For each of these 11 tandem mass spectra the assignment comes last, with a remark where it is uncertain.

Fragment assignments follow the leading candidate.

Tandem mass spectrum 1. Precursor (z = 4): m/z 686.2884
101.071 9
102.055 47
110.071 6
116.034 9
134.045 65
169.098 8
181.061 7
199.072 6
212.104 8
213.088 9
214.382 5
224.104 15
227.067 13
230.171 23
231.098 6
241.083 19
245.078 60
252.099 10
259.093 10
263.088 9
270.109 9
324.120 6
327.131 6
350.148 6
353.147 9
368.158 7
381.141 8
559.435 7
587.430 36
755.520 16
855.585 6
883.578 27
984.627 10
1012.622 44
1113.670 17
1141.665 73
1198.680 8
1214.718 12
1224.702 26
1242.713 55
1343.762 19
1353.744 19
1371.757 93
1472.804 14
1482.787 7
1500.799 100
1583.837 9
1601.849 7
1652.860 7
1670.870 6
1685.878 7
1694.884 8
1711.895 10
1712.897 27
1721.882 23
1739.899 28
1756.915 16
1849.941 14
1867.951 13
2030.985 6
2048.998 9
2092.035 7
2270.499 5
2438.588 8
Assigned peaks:
* 1500.799 = b9
* 1371.757 = b8
* 1141.665 = b6
* 134.045 = y1
* 245.078 = y2-H2O
* 1242.713 = b7
* 102.055 = E immonium
* 1012.622 = b5
* 587.430 = b1
* 883.578 = b4
* 1224.702 = b7-H2O
* 230.171 = cleaved tag
* 1353.744 = b8-H2O
* 1343.762 = a8
* 241.083 = int. EE-H2O
* 1113.670 = a6
* 755.520 = b3
* 1472.804 = a9
* 1214.718 = a7
* 259.093 = int. EE
* 984.627 = a5
* 101.071 = Q immonium
* 213.088 = int. ET-H2O
* 1583.837 = b10-H2O
* 263.088 = y2
* 116.034 = y1-H2O
* 169.098 = int. PA
* 1482.787 = b9-H2O
* 559.435 = a1
* 1601.849 = b10
* 231.098 = int. ET
* 1670.870 = b11-H3PO4
* 855.585 = a4
Hits:
* [+229.1629]-K[+229.1629]PAQEETEETS[+79.9663]SQES[+79.9663]AEED	weak
* [+229.1629]-K[+229.1629]PAQEETEETSS[+79.9663]QES[+79.9663]AEED	very weak
* [+229.1629]-K[+229.1629]PAQEETEETS[+79.9663]S[+79.9663]QESAEED	very weak
Too few site-determining ions to place the modification firmly.
Observed mass: 2741.124 Da

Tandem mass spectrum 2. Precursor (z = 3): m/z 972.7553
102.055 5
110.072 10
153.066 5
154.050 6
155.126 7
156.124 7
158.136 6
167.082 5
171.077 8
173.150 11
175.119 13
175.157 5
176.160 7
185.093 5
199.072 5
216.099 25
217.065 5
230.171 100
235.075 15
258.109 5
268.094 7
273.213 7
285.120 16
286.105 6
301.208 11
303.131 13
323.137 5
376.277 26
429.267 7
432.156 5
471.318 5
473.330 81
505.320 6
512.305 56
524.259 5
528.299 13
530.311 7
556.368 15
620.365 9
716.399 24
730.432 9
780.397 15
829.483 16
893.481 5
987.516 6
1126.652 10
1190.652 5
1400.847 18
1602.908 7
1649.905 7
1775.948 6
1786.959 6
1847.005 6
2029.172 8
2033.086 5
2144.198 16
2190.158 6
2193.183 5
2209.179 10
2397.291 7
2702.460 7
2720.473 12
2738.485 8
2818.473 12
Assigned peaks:
* 230.171 = cleaved tag
* 376.277 = y1
* 301.208 = b1
* 273.213 = a1
* 505.320 = y2
* 102.055 = E immonium
Hits:
* [+229.1629]-ASGDDS[+79.9663]PIFEDDES[+79.9663]PPYSLEK[+229.1629]	very weak
* [+229.1629]-ASGDDS[+79.9663]PIFEDDESPPY[+79.9663]SLEK[+229.1629]	very weak
* [+229.1629]-ASGDDS[+79.9663]PIFEDDESPPYS[+79.9663]LEK[+229.1629]	very weak
Too few site-determining ions to place the modification firmly.
Observed mass: 2915.244 Da

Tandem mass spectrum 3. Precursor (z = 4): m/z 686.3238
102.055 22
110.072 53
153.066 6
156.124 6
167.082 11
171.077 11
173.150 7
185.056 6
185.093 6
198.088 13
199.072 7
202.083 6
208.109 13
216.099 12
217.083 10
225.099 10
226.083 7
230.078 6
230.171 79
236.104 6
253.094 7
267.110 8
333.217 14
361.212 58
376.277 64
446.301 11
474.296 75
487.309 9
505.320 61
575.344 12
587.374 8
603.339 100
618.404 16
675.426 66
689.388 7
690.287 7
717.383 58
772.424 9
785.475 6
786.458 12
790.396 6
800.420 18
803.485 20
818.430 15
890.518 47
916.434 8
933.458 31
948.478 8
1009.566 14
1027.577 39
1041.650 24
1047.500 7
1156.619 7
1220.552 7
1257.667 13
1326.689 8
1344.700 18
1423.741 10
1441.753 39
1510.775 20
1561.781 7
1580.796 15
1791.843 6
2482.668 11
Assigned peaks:
* 603.339 = b3
* 230.171 = cleaved tag
* 474.296 = b2
* 675.426 = y4
* 376.277 = y1
* 505.320 = y2
* 361.212 = b1
* 717.383 = b4
* 110.072 = H immonium
* 890.518 = y6
* 1441.753 = y11
* 1027.577 = y7
* 933.458 = b6
* 102.055 = E immonium
* 803.485 = y5
* 1510.775 = y12-H3PO4
* 800.420 = b5-H2O
* 1344.700 = y10
* 618.404 = y3
* 818.430 = b5
* 1009.566 = y7-H2O
* 333.217 = a1
* 198.088 = int. NT-H2O
* 1257.667 = y9
* 575.344 = a3
* 786.458 = y5-NH3
* 216.099 = int. NT
* 446.301 = a2
* 167.082 = int. PS-H2O
* 225.099 = int. HS
* 217.083 = int. TD
* 1423.741 = y11-H2O
* 487.309 = y2-H2O
* 1326.689 = y10-H2O
* 916.434 = b6-NH3
* 267.110 = int. EH
* 199.072 = int. TD-H2O
* 689.388 = a4
* 1156.619 = y8
* 1047.500 = b7
* 230.078 = int. DN
* 185.093 = int. PS
* 202.083 = int. NS
* 785.475 = y5-H2O
Hits:
* [+229.1629]-MLENTDNSS[+79.9663]PSTEHSQGLEK[+229.1629]	strong
* [+229.1629]-MLENTDNS[+79.9663]SPSTEHSQGLEK[+229.1629]	very weak
Too few site-determining ions to place the modification firmly.
Monoisotopic mass: 2741.2621 Da
Observed mass: 2741.266 Da
Order not fixed by the main ion series: S8-S9

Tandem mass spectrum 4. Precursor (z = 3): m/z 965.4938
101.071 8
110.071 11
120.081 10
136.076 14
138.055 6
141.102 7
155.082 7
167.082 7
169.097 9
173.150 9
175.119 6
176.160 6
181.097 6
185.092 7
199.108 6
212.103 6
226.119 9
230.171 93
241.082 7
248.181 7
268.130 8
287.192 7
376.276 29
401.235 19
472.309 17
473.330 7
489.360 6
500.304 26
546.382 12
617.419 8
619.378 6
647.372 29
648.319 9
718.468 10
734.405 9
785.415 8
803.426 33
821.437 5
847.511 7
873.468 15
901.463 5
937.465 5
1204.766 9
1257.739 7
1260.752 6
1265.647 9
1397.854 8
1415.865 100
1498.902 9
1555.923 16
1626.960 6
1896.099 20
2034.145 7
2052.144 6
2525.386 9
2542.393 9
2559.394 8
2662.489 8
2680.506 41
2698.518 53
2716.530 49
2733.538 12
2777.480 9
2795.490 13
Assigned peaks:
* 1415.865 = y9
* 230.171 = cleaved tag
* 803.426 = b6-H3PO4
* 376.276 = y1
* 647.372 = b4
* 500.304 = b3
* 1896.099 = y15-H3PO4
* 401.235 = b2
* 472.309 = a3
* 1555.923 = y11-H3PO4
* 546.382 = y3
* 718.468 = y5
* 120.081 = F immonium
* 1204.766 = y7
* 734.405 = b5
* 1498.902 = y10-H3PO4
* 617.419 = y4
* 1397.854 = y9-H2O
* 287.192 = b1
* 847.511 = y6
* 212.103 = int. PN
* 181.097 = int. PT-H2O
* 199.108 = int. PT
* 1626.960 = y12-H3PO4
* 619.378 = a4
* 489.360 = y2
Hits:
* [+229.1629]-GNVFSS[+79.9663]PTAAGT[+79.9663]PNK[+229.1629]ETAGLK[+229.1629]	moderate
* [+229.1629]-GNVFSSPT[+79.9663]AAGT[+79.9663]PNK[+229.1629]ETAGLK[+229.1629]	very weak
Too few site-determining ions to place the modification firmly.
Observed mass: 2893.460 Da

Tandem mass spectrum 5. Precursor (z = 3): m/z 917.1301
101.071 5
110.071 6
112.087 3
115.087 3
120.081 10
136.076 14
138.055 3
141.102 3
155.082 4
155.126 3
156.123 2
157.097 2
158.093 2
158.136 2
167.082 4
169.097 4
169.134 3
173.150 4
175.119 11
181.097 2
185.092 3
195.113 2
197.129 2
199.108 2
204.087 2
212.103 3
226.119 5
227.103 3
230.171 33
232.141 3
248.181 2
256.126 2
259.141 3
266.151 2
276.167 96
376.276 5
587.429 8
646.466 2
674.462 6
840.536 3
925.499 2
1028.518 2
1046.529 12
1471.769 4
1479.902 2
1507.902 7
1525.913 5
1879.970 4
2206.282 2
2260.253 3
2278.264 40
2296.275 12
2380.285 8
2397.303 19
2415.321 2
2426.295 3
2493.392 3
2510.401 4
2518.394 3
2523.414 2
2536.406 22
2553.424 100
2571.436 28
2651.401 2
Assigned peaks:
* 276.167 = y2
* 230.171 = cleaved tag
* 1046.529 = y10
* 175.119 = y1
* 120.081 = F immonium
* 587.429 = b1
* 674.462 = b2
* 1471.769 = y14-H3PO4
* 112.087 = R-NH3 immonium
* 259.141 = y2-NH3
* 840.536 = b4-H3PO4
* 646.466 = a2
* 158.093 = y1-NH3
* 1028.518 = y10-H2O
Hits:
* [+229.1629]-K[+229.1629]SPS[+79.9663]LESLS[+79.9663]RPPSLGFGDTR	weak
* [+229.1629]-K[+229.1629]SPS[+79.9663]LES[+79.9663]LSRPPSLGFGDTR	very weak
* [+229.1629]-K[+229.1629]SPS[+79.9663]LESLSRPPS[+79.9663]LGFGDTR	very weak
* [+229.1629]-K[+229.1629]S[+79.9663]PSLESLS[+79.9663]RPPSLGFGDTR	very weak
Too few site-determining ions to place the modification firmly.
Observed mass: 2748.368 Da

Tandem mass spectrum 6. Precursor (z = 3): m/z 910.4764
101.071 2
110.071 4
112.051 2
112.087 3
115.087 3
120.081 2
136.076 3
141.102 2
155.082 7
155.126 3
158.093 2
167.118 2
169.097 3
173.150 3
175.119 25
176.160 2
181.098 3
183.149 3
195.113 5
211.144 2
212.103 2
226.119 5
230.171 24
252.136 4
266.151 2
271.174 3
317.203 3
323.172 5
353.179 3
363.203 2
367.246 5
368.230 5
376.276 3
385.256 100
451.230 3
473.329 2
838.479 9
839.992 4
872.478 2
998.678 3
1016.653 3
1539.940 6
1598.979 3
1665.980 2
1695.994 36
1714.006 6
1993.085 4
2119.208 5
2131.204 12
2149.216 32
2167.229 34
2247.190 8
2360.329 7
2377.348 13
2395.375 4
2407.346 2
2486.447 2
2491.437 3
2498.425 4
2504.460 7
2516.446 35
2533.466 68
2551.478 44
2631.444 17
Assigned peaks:
* 385.256 = y3
* 175.119 = y1
* 230.171 = cleaved tag
* 838.479 = y7
* 2247.190 = b16-H3PO4
* 1539.940 = b10-H3PO4
* 367.246 = y3-H2O
* 368.230 = y3-NH3
* 1016.653 = b5
* 317.203 = b1
* 112.087 = R-NH3 immonium
* 271.174 = y2-NH3
* 158.093 = y1-NH3
* 101.071 = Q immonium
Hits:
* [+229.1629]-SLK[+229.1629]TQLS[+79.9663]QGRSS[+79.9663]PQLDPLR	weak
* [+229.1629]-SLK[+229.1629]TQLSQGRS[+79.9663]S[+79.9663]PQLDPLR	very weak
* [+229.1629]-SLK[+229.1629]TQLS[+79.9663]QGRS[+79.9663]SPQLDPLR	very weak
Too few site-determining ions to place the modification firmly.
Observed mass: 2728.407 Da

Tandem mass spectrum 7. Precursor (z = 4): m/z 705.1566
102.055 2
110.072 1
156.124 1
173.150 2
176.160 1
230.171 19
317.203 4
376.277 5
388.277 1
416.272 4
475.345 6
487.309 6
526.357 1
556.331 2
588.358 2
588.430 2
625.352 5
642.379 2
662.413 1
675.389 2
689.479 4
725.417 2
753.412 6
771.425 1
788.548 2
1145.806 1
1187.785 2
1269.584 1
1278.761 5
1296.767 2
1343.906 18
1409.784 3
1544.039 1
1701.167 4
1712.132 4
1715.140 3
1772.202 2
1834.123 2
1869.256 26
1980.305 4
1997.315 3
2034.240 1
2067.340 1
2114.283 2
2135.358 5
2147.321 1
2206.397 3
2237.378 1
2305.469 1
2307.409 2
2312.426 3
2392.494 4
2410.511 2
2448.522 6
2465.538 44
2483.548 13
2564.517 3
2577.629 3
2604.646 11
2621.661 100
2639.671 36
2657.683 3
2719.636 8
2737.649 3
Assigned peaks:
* 1869.256 = y11
* 230.171 = cleaved tag
* 1343.906 = y8
* 487.309 = b3
* 475.345 = y2
* 376.277 = y1
* 416.272 = b2
* 689.479 = y4
* 1701.167 = y9
* 317.203 = b1
* 1997.315 = y12
* 556.331 = b4-H3PO4
* 1772.202 = y10
* 588.430 = y3
* 788.548 = y5
* 388.277 = a2
* 526.357 = int. PAK[+229.1629]
* 1145.806 = y6
Hits:
* [+229.1629]-SVAS[+79.9663]S[+79.9663]QPAK[+229.1629]PTK[+229.1629]VTLVK[+229.1629]	strong
Monoisotopic mass: 2816.5989 Da
Observed mass: 2816.597 Da
Order not fixed by the main ion series: P10-T11

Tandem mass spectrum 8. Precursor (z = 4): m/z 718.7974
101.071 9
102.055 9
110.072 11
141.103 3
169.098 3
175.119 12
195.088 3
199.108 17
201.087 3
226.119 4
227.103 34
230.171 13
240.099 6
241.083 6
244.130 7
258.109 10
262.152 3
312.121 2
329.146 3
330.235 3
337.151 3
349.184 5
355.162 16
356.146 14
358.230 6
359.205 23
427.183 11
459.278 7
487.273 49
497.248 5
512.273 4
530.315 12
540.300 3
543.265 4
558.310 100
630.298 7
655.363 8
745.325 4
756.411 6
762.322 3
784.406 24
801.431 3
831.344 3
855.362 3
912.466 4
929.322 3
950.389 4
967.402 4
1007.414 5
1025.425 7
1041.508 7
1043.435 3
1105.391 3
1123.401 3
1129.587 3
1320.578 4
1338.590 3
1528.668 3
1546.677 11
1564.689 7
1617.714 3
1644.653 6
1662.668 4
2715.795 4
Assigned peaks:
* 558.310 = b4
* 487.273 = b3
* 227.103 = int. PE
* 784.406 = b6
* 359.205 = y3
* 199.108 = int. PE-CO
* 355.162 = int. PEQ
* 356.146 = int. PEE
* 230.171 = cleaved tag
* 530.315 = a4
* 175.119 = y1
* 110.072 = H immonium
* 427.183 = int. EAPE
* 258.109 = int. EQ
* 102.055 = E immonium
* 101.071 = Q immonium
* 655.363 = b5
* 459.278 = a3
* 1041.508 = b8
* 756.411 = a6
* 358.230 = b2
* 240.099 = int. EQ-H2O
* 912.466 = b7
* 1662.668 = y15-H3PO4
* 262.152 = y2
* 169.098 = int. AP
* 141.103 = int. AP-CO
* 540.300 = b4-H2O
* 1123.401 = y10-H3PO4
* 337.151 = int. PEQ-H2O
* 762.322 = y7-H3PO4
* 330.235 = a2
* 929.322 = y8-H3PO4
* 201.087 = int. AE
* 195.088 = int. GH
* 329.146 = int. QEA
Hits:
* [+229.1629]-GAEAPEQEAPEEALGHS[+79.9663]SC[+57.0215]SS[+79.9663]PSR	weak
* [+229.1629]-GAEAPEQEAPEEALGHS[+79.9663]S[+79.9663]C[+57.0215]SSPSR	very weak
* [+229.1629]-GAEAPEQEAPEEALGHS[+79.9663]SC[+57.0215]S[+79.9663]SPSR	very weak
Too few site-determining ions to place the modification firmly.
Observed mass: 2871.160 Da

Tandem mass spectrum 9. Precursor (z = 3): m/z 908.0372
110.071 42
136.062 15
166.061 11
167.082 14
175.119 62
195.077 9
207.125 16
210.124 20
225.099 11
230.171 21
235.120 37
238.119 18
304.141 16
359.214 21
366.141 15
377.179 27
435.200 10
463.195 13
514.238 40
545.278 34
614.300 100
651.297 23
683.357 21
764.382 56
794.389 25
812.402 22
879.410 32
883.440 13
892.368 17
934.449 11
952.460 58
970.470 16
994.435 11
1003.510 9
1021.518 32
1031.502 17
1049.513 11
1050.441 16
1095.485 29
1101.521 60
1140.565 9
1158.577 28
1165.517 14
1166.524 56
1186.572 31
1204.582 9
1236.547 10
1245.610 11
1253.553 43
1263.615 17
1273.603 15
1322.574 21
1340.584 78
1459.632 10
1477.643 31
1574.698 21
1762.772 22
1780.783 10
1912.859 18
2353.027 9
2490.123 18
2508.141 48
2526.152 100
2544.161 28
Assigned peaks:
* 614.300 = b4-H3PO4
* 1340.584 = y12
* 175.119 = y1
* 764.382 = y6
* 1166.524 = y10
* 1253.553 = y11
* 110.071 = H immonium
* 514.238 = y4
* 235.120 = int. PH
* 545.278 = b3
* 879.410 = y7
* 1477.643 = y13
* 1095.485 = y9
* 377.179 = y3
* 651.297 = y5
* 812.402 = b6-H3PO4
* 1574.698 = y14
* 1322.574 = y12-H2O
* 230.171 = cleaved tag
* 359.214 = b1
* 1912.859 = y18-H3PO4
* 892.368 = b6-H2O
* 207.125 = int. PH-CO
* 1050.441 = b8-H3PO4
* 883.440 = b7-H3PO4
* 225.099 = int. HS
* 994.435 = y8
* 1459.632 = y13-H2O
Hits:
* [+229.1629]-EGES[+79.9663]PTAS[+79.9663]PHSSATDDLHHSDR	strong
Monoisotopic mass: 2721.0908 Da
Observed mass: 2721.090 Da
Order not fixed by the main ion series: G2-E3, S4-S8, S20-D21

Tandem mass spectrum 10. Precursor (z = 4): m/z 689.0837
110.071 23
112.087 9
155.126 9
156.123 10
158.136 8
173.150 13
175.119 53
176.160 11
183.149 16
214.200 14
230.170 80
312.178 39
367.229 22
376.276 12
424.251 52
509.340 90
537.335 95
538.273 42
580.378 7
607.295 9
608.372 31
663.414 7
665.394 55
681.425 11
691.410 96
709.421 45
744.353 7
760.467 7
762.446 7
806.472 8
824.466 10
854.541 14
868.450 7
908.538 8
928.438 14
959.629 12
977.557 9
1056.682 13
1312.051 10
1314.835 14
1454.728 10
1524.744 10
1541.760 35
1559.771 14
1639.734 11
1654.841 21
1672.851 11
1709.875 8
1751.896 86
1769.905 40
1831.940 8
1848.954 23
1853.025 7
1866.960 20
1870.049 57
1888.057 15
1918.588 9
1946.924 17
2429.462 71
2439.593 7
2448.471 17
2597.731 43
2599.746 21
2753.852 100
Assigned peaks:
* 691.410 = b5-H3PO4
* 537.335 = b3
* 509.340 = a3
* 230.170 = cleaved tag
* 175.119 = y1
* 424.251 = b2
* 538.273 = y4
* 1769.905 = y16-H3PO4
* 312.178 = y2
* 608.372 = b4
* 110.071 = H immonium
* 367.229 = b1
* 1866.960 = y17-H3PO4
* 1946.924 = y17-H2O
* 928.438 = y8-H3PO4
* 1559.771 = y14-H3PO4
* 1672.851 = y15-H3PO4
* 1639.734 = y14-H2O
* 112.087 = R-NH3 immonium
* 607.295 = y5-H3PO4
* 580.378 = a4
* 744.353 = y6-H3PO4
Hits:
* [+229.1629]-HGLAT[+79.9663]PPLSSTLRSPSHS[+79.9663]PEHR	weak
* [+229.1629]-HGLATPPLSSTLRS[+79.9663]PSHS[+79.9663]PEHR	very weak
* [+229.1629]-HGLATPPLS[+79.9663]STLRSPSHS[+79.9663]PEHR	very weak
* [+229.1629]-HGLATPPLSS[+79.9663]TLRSPSHS[+79.9663]PEHR	very weak
Too few site-determining ions to place the modification firmly.
Observed mass: 2752.306 Da

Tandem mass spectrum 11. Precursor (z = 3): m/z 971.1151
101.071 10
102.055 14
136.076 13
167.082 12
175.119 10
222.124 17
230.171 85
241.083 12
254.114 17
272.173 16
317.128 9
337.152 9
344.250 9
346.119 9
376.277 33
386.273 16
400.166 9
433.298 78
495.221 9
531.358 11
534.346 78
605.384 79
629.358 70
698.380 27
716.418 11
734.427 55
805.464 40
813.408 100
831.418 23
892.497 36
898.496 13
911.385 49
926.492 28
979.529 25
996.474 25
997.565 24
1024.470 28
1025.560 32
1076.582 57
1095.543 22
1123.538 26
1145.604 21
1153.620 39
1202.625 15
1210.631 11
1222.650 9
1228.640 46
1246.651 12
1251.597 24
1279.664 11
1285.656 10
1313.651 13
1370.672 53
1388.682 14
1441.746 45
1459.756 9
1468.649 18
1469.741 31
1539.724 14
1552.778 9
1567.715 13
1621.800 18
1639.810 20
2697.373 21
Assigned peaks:
* 813.408 = b5-H3PO4
* 230.171 = cleaved tag
* 605.384 = y4
* 534.346 = y3
* 433.298 = y2
* 629.358 = b3
* 1076.582 = y9
* 734.427 = y5
* 1370.672 = b10-H3PO4
* 911.385 = b5
* 805.464 = y6
* 1153.620 = b8-H3PO4
* 892.497 = y7
* 376.277 = y1
* 1025.560 = b7-H3PO4
* 1469.741 = b11-H3PO4
* 926.492 = b6-H3PO4
* 1024.470 = b6
* 698.380 = b4-H3PO4
* 1123.538 = b7
* 996.474 = a6
* 979.529 = y8
* 1251.597 = b8
* 1095.543 = a7
* 1145.604 = y10-H3PO4
* 1468.649 = b10
* 386.273 = b1
* 1539.724 = a11
* 102.055 = E immonium
* 1313.651 = b9-H3PO4
* 1567.715 = b11
* 1246.651 = y11-H3PO4
* 716.418 = y5-H2O
* 101.071 = Q immonium
* 346.119 = int. QC[+57.0215]G
* 317.128 = int. C[+57.0215]GV
Hits:
* [+229.1629]-RQDS[+79.9663]DLVQC[+57.0215]GVTS[+79.9663]PSSAEATGK[+229.1629]	very strong
Monoisotopic mass: 2910.3237 Da
Observed mass: 2910.323 Da
Order not fixed by the main ion series: Q2-D3, S4-D5, C9-G10, T12-S13

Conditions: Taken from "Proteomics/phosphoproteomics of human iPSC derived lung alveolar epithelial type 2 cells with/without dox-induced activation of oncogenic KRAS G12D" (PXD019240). The sample material stems from Homo sapiens. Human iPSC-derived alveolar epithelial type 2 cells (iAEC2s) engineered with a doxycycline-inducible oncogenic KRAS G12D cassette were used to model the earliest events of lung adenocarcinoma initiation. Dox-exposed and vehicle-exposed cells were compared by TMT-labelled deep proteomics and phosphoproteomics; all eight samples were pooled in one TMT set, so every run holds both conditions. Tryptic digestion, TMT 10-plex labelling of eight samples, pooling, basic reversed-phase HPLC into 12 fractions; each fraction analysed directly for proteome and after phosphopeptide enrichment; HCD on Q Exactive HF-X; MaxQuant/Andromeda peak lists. Proteolysis: trypsin. Measured on Q Exactive HF-X. The software merged each recognised isotope cluster into one peak at charge 1.